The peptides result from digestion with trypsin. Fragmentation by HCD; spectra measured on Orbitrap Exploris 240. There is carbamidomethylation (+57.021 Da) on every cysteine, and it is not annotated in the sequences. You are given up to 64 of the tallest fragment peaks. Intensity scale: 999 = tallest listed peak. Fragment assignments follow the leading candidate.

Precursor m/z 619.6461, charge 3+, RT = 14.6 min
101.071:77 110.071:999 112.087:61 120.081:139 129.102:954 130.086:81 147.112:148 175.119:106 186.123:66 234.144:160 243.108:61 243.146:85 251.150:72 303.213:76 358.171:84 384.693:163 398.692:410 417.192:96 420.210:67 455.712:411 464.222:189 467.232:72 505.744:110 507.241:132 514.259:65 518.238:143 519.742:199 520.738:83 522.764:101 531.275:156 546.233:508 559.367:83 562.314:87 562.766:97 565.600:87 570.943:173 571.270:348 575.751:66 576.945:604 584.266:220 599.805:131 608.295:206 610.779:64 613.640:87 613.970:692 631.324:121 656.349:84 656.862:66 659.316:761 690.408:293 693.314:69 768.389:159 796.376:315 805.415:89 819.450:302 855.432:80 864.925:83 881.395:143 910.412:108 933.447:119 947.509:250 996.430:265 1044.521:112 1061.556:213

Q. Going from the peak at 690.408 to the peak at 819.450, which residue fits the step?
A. The spacing of 129.042 matches glutamate (E), whose residue mass is 129.043.

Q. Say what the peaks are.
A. {"147.11": "y1", "303.21": "y2", "559.37": "y4", "690.41": "y5", "819.45": "y6", "947.51": "y7", "1061.56": "y8", "531.28": "y8^2", "599.81": "y9^2", "656.35": "y10^2", "417.19": "b3", "546.23": "b4", "659.32": "b5", "796.38": "b6", "398.69": "b6^2", "910.41": "b7", "455.71": "b7^2", "519.74": "b8^2", "584.27": "b9^2", "129.10": "y1-H2O", "130.09": "y1-NH3", "1044.52": "y8-NH3", "522.76": "y8-NH3^2", "575.75": "b9-NH3^2", "518.24": "a4", "631.32": "a5", "613.64": "precursor-H2O^3", "613.97": "precursor-NH3^3", "243.11": "internal NQ", "251.15": "internal LH", "101.07": "immonium Q", "110.07": "immonium H", "112.09": "immonium R-NH3"}

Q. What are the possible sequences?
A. RMEELHNQEMQKRK
Conf.: 99%
Could also be: none found

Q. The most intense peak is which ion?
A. m/z 110.071: immonium H, the immonium ion of histidine.

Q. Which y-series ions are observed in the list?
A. y1, y2, y4, y5, y6, y7, y8, y9 and y10.

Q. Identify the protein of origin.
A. Splicing factor, proline- and glutamine-rich (SFPQ, P23246), residues 548 to 561.